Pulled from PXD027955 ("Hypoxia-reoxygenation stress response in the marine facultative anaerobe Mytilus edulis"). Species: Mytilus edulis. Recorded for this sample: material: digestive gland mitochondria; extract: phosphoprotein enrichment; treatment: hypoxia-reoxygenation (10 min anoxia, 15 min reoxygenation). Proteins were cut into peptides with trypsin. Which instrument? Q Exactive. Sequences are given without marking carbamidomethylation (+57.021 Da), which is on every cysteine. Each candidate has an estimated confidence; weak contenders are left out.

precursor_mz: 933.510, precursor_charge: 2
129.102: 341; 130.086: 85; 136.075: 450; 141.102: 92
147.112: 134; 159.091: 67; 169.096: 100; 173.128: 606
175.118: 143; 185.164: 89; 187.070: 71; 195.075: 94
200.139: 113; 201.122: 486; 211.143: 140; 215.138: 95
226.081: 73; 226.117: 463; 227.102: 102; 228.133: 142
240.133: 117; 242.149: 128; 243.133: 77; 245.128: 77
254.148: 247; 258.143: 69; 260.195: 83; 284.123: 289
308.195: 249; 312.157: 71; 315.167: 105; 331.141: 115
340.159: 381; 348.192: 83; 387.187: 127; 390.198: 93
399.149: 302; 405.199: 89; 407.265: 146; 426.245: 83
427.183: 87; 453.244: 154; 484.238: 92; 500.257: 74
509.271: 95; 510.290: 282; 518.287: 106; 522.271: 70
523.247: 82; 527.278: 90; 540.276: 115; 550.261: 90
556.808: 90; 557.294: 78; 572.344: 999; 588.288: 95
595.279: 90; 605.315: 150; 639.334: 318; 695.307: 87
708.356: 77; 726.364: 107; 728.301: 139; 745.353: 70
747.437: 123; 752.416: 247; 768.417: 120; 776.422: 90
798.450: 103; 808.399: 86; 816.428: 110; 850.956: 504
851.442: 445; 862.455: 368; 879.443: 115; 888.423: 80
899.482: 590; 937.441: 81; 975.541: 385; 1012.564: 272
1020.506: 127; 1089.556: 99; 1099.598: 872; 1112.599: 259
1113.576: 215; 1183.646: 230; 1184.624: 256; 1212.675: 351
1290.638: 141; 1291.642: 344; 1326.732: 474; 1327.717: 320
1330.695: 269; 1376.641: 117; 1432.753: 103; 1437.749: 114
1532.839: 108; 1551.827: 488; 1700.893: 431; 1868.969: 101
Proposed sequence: SINPQNLSLFIESYLK
Reliability: fairly high, 90%
Other contenders: none found
Molecular formula: C86H136N20O26; Calculated mass: 1864.9935 Da; Protein's organism: Mytilus edulis; Order taken from the database: S1-I2, P4-Q5, S13-Y14
Fragment assignments: 147.112 is y1, 260.195 is y2, 510.290 is y4, 639.334 is y5, 752.416 is y6, 899.482 is y7, 1012.564 is y8, 1099.598 is y9, 1212.675 is y10, 1326.732 is y11, 1551.827 is y13, 776.422 is y13(2+), 201.122 is b2, 315.167 is b3, 540.276 is b5, 129.102 is y1-H2O, 130.086 is y1-NH3, 1437.749 is y12-NH3, 522.271 is b5-H2O, 523.247 is b5-NH3, 173.128 is a2, 340.159 is internal NPQ, 348.192 is internal SLF, 390.198 is internal FIE, 453.244 is internal INPQ, 136.075 is Imm-Y